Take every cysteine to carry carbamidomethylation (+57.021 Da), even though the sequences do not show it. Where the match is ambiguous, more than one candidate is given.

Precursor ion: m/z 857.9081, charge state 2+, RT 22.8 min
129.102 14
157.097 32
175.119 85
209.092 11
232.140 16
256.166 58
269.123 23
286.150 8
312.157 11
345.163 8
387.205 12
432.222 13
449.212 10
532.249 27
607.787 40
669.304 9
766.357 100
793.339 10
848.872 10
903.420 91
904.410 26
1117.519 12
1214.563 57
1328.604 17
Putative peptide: GVVMNPVDHPHGGGEGR
Estimated probability: 0.99
Also possible: none close
PTMs: none; Monoisotopic mass: 1713.8005 Da; Share of listed intensity explained: 84%; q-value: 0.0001; Neutral mass: 1713.802 Da
Peak assignments:
129.102 14 a(2)
157.097 32 b(2)
175.119 85 y(1)
209.092 11 ?
232.140 16 y(2)
256.166 58 b(3)
269.123 23 ?
286.150 8 ?
312.157 11 internal PVD
345.163 8 ?
387.205 12 b(4)
432.222 13 ?
449.212 10 internal PVDH
532.249 27 y(6)
607.787 40 y(12)^2
669.304 9 y(7)
766.357 100 y(8)
793.339 10 ?
848.872 10 ?
903.420 91 y(9)
904.410 26 ?
1117.519 12 y(11)
1214.563 57 y(12)
1328.604 17 y(13)

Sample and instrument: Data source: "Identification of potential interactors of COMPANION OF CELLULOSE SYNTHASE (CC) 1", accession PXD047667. The sample was sourced from Arabidopsis thaliana. The sample: material: seedlings; time: 10 days growth; medium: liquid half-strength Murashige and Skoog with 1% sucrose; extract: microsomal fraction, anti-GFP immunoprecipitation. Protease: trypsin. Fragmentation by HCD; spectra measured on Q Exactive HF.